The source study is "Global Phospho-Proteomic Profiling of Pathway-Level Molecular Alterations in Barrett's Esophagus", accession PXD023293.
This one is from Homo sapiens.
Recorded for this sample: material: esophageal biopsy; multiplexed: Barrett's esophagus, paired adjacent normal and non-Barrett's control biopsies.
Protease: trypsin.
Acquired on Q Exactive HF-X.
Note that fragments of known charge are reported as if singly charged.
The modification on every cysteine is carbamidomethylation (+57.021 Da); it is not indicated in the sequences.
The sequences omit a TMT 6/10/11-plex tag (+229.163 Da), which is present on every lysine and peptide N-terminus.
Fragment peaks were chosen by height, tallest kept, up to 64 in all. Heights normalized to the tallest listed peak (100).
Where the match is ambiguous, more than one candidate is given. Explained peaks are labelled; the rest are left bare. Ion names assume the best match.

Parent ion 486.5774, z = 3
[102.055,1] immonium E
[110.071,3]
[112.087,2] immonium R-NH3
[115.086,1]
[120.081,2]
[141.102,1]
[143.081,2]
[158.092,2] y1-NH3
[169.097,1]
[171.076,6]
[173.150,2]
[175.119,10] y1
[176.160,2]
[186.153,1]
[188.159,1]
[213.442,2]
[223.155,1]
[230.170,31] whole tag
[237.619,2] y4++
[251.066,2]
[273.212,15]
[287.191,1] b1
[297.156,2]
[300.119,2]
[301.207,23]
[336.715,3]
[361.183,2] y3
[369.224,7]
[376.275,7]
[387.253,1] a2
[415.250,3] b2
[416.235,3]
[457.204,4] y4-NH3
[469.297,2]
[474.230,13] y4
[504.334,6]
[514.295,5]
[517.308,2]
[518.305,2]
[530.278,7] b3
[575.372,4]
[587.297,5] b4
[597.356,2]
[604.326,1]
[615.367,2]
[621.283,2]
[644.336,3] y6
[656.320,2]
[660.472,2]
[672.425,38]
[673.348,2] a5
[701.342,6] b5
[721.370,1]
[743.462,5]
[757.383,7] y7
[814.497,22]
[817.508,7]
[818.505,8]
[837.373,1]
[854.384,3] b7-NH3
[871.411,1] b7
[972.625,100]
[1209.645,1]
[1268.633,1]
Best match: GQDGNP(+15.99)GLP(+15.99)GER
How sure: probable
PTMs: oxidation on P6 and oxidation on P9; Elemental formula: C56[13C]4H97N18[15N]O23; Theoretical neutral mass: 1456.7109 Da; Mass error: -0.4 ppm; Cleavages seen: 10 of 11; Protein: Collagen alpha-1(VII) chain (COL7A1, Q02388); Organism: Homo sapiens; Residues the ladder does not order: G10-E11